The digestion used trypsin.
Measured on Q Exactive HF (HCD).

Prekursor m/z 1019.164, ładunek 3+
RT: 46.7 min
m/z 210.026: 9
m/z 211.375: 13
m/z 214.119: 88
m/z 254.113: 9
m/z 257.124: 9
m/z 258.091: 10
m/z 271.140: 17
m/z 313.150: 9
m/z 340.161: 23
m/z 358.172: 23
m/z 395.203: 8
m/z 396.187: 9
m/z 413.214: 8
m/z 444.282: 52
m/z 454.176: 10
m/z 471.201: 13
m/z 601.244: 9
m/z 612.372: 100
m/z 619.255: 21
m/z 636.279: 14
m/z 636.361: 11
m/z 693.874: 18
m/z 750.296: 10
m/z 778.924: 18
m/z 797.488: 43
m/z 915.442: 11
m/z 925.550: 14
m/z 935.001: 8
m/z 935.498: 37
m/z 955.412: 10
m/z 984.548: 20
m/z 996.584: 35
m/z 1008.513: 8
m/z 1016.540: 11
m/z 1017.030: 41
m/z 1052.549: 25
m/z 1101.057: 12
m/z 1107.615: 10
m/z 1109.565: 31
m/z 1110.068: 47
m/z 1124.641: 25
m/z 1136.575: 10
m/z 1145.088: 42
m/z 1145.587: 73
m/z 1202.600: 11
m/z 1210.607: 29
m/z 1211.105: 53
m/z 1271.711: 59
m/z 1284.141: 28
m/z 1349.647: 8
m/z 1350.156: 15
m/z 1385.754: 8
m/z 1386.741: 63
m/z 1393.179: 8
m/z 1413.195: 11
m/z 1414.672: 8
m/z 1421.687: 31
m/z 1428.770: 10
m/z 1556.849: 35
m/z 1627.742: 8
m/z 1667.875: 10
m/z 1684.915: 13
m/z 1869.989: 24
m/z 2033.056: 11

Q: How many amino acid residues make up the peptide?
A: It has 29 residues.

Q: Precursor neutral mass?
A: Neutral mass = 3 × (m/z − 1.00728) = 3054.470 Da.

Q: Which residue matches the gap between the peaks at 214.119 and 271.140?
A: It works out to 57.021, which fits glycine (G) (residue mass 57.021).

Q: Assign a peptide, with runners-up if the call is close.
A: NVGSMFMANAYGQQGLN[Deamidated]FQAQGKPAPTVK
How sure: confident, 99%

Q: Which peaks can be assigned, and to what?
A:
| m/z | ion |
|---|---|
| 612.37 | y6 |
| 214.12 | b2 |
| 1145.59 | y22(2+) M+1 |
| 1386.74 | y13 |
| 1271.71 | y12 |
| 1211.11 | y23(2+) M+1 |
| 444.28 | y4 |
| 1110.07 | y21(2+) M+1 |
| 797.49 | y8 |
| 1145.09 | y22(2+) |
| 1017.03 | y19(2+) |
| 935.50 | y18(2+) |
| 996.58 | y10 |
| 1556.85 | y15 |
| 1421.69 | y27(2+) |
| 1109.57 | y21(2+) |
| 1210.61 | y23(2+) |
| 1284.14 | y24(2+) |
| 1052.55 | y20(2+) |
| 1124.64 | y11 |
| 1869.99 | y18 |
| 340.16 | b4-18 |
| 358.17 | b4 |
| 619.26 | b6-17 |
| 693.87 | y13(2+) |
| 778.92 | y15(2+) |
| 271.14 | b3 |
| 1350.16 | y25(2+) M+1 |
| 636.28 | b6 |
| 925.55 | y9 |
| 471.20 | b5-18 |
| 1684.92 | y16 |
| 1101.06 | y21-17(2+) |
| 2033.06 | y19 |
| 636.36 | y12(2+) |
| 1667.88 | y16-17 |
| 1136.58 | y22-17(2+) |
| 750.30 | b7-17 |
| 1107.62 | y11-17 |
| 254.11 | b3-17 |
| 257.12 | QQ internal |
| 1349.65 | y25(2+) |
| 1008.51 | y19-17(2+) |
| 1393.18 | y26(2+) |

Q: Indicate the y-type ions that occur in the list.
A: y4, y6, y8, y9, y10, y11, y12, y13, y15, y16, y18, y19, y20, y21, y22, y23, y24, y25, y26 and y27.

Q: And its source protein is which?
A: Sll0588 protein (sll0588, Q55862), residues 56 to 84.

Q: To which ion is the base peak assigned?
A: Ion y6 is the peak at m/z 612.372: the last 6 residues (PAPTVK), charge 1+.

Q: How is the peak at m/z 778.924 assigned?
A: The peak at m/z 778.924 is y15(2+): the last 15 residues (GLNFQAQGKPAPTVK), charge 2+.